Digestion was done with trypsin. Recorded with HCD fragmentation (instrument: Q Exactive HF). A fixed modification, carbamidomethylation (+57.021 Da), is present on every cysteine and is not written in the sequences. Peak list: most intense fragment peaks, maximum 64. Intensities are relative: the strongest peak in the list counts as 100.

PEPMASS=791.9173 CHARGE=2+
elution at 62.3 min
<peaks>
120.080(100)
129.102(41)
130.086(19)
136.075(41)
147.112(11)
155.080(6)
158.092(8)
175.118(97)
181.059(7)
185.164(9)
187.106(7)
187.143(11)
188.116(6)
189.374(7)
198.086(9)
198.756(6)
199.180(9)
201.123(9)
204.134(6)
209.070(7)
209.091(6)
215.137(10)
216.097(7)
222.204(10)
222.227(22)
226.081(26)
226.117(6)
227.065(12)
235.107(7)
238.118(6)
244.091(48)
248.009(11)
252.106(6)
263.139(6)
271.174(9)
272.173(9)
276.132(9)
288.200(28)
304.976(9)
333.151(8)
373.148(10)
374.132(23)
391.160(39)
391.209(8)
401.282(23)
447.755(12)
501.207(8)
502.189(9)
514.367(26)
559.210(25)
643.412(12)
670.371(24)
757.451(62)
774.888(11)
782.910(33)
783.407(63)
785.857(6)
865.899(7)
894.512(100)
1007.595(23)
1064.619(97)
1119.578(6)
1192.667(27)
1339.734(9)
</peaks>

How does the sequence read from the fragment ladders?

The precursor at m/z 791.9173, charge 2+, has a neutral mass of 1581.820 Da.

In the y series, reading runs from the C-terminus and begins at water plus a proton (19.018):
y1 175.118: +156.100 = R
y2 288.200: +113.082 = L/I
y3 401.282: +113.082 = L/I
y4 514.367: +113.085 = L/I
y5 643.412: +129.045 = E
y6 757.451: +114.039 = N
y7 894.512: +137.061 = H
y8 1007.595: +113.083 = L/I
y9 1064.619: +57.024 = G
y10 1192.667: +128.048 = Q
y11 1339.734: +147.067 = F
From the last y ion to the whole peptide (MH+): 243.09 = perhaps D + Q, or E + N, or G + W (order unknown)

With a proton (1.007) as the starting point, the b ladder from the N-terminus reads:
b2 244.091: +243.084 = perhaps D + Q, or E + N, or G + W (order unknown)
b3 391.160: +147.069 = F

Result: (243.084 Da)FQGLHNELLLR, incomplete where a mass is shown. Leu and Ile weigh the same, so both are written L.

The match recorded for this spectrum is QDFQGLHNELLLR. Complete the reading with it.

243.084: QD, 243.086 by calculation
The peptide's calculated mass is 1581.826 Da.

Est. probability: 0.99
Fragment annotation: 175.118 is y1, 288.200 is y2, 401.282 is y3, 514.367 is y4, 643.412 is y5, 757.451 is y6, 894.512 is y7, 447.755 is y7 2+, 1007.595 is y8, 1064.619 is y9, 1192.667 is y10, 1339.734 is y11, 670.371 is y11 2+, 244.091 is b2, 391.160 is b3, 158.092 is y1-NH3, 271.174 is y2-NH3, 226.081 is b2-H2O, 227.065 is b2-NH3, 373.148 is b3-H2O, 374.132 is b3-NH3, 501.207 is b4-H2O, 502.189 is b4-NH3, 559.210 is b5-NH3, 216.097 is a2, 782.910 is precursor-H2O 2+, 783.407 is precursor-NH3 2+, 252.106 is int. HN, 276.132 is int. FQ, 333.151 is int. FQG, 120.080 is imm. F